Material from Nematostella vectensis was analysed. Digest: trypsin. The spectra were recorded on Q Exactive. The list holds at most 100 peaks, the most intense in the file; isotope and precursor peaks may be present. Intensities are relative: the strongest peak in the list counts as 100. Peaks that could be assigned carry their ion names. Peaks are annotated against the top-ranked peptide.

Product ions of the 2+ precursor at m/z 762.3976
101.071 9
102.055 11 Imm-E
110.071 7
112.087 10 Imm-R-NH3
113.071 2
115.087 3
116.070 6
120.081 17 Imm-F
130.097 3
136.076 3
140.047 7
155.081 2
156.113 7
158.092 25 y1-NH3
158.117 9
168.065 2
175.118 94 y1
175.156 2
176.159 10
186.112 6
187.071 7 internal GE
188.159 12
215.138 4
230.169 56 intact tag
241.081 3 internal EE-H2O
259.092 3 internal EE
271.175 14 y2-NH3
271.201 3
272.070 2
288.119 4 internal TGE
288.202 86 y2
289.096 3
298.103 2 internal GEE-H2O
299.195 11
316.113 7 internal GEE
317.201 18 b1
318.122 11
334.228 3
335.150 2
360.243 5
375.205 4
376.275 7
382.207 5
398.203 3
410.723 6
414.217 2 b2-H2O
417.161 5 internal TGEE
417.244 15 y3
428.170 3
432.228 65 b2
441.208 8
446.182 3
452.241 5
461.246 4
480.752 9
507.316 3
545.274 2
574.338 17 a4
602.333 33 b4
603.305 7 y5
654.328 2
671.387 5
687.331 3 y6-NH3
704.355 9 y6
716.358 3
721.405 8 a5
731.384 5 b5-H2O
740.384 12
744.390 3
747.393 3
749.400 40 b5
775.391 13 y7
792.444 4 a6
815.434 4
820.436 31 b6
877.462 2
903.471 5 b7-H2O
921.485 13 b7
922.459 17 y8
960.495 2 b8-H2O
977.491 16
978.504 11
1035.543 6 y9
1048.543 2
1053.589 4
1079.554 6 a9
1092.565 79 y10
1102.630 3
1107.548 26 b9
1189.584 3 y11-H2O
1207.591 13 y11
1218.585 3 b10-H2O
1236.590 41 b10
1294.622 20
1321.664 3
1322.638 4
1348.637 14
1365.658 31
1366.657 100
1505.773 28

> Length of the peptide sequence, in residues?
12 residues long.

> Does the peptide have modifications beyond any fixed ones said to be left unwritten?
Yes. Modification entry: a TMT 6/10/11-plex tag on the N-terminus.

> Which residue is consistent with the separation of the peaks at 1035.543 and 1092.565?
The spacing of 57.022 matches glycine (G), whose residue mass is 57.021.

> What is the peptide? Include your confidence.
[TMT6plex]-SDGLFATGEEIR 0.99

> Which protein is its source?
VWFA domain-containing protein (NEMVEDRAFT_v1g245710, A7SJN0), residues 71 to 82.

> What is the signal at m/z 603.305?
m/z: 603.305 | Ion: y5 | Description: the last 5 residues (GEEIR), charge 1+

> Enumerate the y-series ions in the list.
y1, y2, y3, y5, y6, y7, y8, y9, y10 and y11.

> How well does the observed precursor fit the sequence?
Error in ppm: -1.6 (calculated m/z 762.3988).